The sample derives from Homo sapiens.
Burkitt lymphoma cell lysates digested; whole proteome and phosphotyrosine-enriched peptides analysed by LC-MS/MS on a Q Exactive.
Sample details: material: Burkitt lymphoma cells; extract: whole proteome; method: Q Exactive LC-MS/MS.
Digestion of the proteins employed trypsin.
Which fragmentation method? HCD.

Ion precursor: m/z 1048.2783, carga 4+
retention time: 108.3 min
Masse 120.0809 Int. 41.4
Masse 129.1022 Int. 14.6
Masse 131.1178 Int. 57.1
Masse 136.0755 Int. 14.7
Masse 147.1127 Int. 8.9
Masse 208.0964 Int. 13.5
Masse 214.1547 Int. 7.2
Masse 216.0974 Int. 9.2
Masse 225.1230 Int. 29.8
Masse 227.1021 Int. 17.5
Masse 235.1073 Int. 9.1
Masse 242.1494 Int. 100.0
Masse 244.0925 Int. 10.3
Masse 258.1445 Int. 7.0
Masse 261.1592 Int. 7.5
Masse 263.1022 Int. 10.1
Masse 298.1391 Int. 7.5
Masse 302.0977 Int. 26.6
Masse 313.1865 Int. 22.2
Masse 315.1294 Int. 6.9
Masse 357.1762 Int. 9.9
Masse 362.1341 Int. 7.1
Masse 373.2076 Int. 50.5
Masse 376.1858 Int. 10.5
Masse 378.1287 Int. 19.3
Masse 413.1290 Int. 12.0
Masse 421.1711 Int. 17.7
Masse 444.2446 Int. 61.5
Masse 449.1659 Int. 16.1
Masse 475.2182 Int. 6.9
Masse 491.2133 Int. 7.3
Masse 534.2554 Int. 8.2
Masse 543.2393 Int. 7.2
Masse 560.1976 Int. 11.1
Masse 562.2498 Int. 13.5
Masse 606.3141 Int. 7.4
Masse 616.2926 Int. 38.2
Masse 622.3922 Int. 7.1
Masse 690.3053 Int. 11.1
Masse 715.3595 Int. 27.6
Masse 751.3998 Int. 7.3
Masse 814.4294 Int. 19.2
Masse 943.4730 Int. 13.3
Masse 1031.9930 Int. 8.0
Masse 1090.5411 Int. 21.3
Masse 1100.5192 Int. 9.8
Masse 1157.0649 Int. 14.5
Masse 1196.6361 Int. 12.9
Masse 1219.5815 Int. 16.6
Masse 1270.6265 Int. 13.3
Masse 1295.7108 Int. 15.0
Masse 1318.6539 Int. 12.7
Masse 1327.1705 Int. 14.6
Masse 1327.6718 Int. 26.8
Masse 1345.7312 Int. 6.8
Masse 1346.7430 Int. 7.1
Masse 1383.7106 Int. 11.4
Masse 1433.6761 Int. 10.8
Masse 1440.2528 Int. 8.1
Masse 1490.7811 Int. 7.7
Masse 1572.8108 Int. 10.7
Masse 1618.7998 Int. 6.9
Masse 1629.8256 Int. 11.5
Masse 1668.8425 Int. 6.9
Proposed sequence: LQADDFLQDYTLLINILHSEDLGKDVEFEVVGDAPEK picked at isotope +1
Chance of being right: 0.90
Modifications: none
Calculated monoisotopic mass: 4188.0791 Da
Observed mass: 4189.084 Da (M+1 peak)
Stretches of unproven order: L1-Q2, L7-Q8, D9-Y10, N15-I16, S19-L22, G23-K24, G32-D33, P35-E36
Labelled peaks: 120.0809: Imm-F, 129.1022: y1-18, 136.0755: Imm-Y, 147.1127: y1, 214.1547: a2, 216.0974: int(QD-28), 225.1230: b2-17, 227.1021: int(PE), 235.1073: int(DF-28), 242.1494: b2, 244.0925: int(QD), 258.1445: y2-18, 261.1592: int(FL), 263.1022: int(DF), 298.1391: int(APE), 302.0977: int(ADD), 313.1865: b3, 315.1294: int(QAD), 357.1762: int(LQD), 373.2076: y3, 376.1858: int(DFL), 378.1287: int(DDF), 444.2446: y4, 449.1659: int(ADDF), 491.2133: int(DDFL), 543.2393: b5, 616.2926: y6, 690.3053: b6, 715.3595: y7, 814.4294: y8, 943.4730: y9, 1031.9930: y19^2+, 1090.5411: y10, 1100.5192: y20^2+, 1157.0649: y21^2+, 1219.5815: y11, 1270.6265: y23^2+, 1318.6539: y12, 1327.1705: y24^2+, 1327.6718: y24^2+ M+1, 1383.7106: y25^2+, 1433.6761: y13, 1440.2528: y26^2+, 1490.7811: y27^2+, 1618.7998: y15, 1629.8256: y29^2+